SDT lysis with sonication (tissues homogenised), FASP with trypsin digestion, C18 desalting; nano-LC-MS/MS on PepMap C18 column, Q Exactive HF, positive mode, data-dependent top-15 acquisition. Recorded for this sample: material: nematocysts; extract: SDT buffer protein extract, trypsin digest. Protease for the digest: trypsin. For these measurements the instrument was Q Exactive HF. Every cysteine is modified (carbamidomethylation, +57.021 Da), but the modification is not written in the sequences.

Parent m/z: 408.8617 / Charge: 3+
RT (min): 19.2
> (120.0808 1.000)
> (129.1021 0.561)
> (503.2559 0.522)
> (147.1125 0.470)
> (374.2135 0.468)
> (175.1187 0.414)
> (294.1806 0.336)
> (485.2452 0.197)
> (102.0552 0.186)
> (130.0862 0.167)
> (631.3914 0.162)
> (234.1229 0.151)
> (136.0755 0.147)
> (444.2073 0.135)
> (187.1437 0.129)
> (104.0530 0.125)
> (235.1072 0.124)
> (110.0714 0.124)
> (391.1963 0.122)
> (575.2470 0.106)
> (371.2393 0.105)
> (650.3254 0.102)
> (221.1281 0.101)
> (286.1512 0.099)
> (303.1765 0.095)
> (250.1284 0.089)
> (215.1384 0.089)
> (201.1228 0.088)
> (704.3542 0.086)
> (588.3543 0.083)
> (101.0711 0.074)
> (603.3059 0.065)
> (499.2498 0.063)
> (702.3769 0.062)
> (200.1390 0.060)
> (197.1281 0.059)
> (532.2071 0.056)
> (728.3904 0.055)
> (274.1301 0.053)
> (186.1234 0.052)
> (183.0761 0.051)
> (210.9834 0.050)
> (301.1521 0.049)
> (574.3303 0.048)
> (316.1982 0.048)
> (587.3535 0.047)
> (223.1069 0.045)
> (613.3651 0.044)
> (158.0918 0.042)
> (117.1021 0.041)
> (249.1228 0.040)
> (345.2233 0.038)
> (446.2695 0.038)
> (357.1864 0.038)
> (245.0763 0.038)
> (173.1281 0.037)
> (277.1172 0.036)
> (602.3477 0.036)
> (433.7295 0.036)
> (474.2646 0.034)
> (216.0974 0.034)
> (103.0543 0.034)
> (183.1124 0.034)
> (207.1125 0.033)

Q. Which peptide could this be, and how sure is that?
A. AKEDMFEAQR (0.98)

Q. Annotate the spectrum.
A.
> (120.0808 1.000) imm F
> (129.1021 0.561) none
> (503.2559 0.522) y4
> (147.1125 0.470) none
> (374.2135 0.468) y3
> (175.1187 0.414) y1
> (294.1806 0.336) none
> (485.2452 0.197) y4-H2O
> (102.0552 0.186) imm E
> (130.0862 0.167) none
> (631.3914 0.162) none
> (234.1229 0.151) none
> (136.0755 0.147) none
> (444.2073 0.135) b4
> (187.1437 0.129) none
> (104.0530 0.125) imm M
> (235.1072 0.124) none
> (110.0714 0.124) none
> (391.1963 0.122) none
> (575.2470 0.106) b5
> (371.2393 0.105) none
> (650.3254 0.102) y5
> (221.1281 0.101) none
> (286.1512 0.099) y2-NH3
> (303.1765 0.095) y2
> (250.1284 0.089) none
> (215.1384 0.089) none
> (201.1228 0.088) none
> (704.3542 0.086) none
> (588.3543 0.083) none
> (101.0711 0.074) imm Q
> (603.3059 0.065) none
> (499.2498 0.063) none
> (702.3769 0.062) none
> (200.1390 0.060) b2
> (197.1281 0.059) none
> (532.2071 0.056) none
> (728.3904 0.055) none
> (274.1301 0.053) none
> (186.1234 0.052) none
> (183.0761 0.051) none
> (210.9834 0.050) none
> (301.1521 0.049) none
> (574.3303 0.048) none
> (316.1982 0.048) none
> (587.3535 0.047) none
> (223.1069 0.045) none
> (613.3651 0.044) none
> (158.0918 0.042) y1-NH3
> (117.1021 0.041) none
> (249.1228 0.040) internal FE-CO
> (345.2233 0.038) none
> (446.2695 0.038) none
> (357.1864 0.038) y3-NH3
> (245.0763 0.038) internal ED
> (173.1281 0.037) none
> (277.1172 0.036) internal FE
> (602.3477 0.036) none
> (433.7295 0.036) none
> (474.2646 0.034) none
> (216.0974 0.034) none
> (103.0543 0.034) none
> (183.1124 0.034) b2-NH3
> (207.1125 0.033) none

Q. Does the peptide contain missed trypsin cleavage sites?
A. Cleavage did not occur after K2; the total is 1.

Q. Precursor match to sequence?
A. m/z calculated: 408.8608. Resulting error: +2.3 ppm.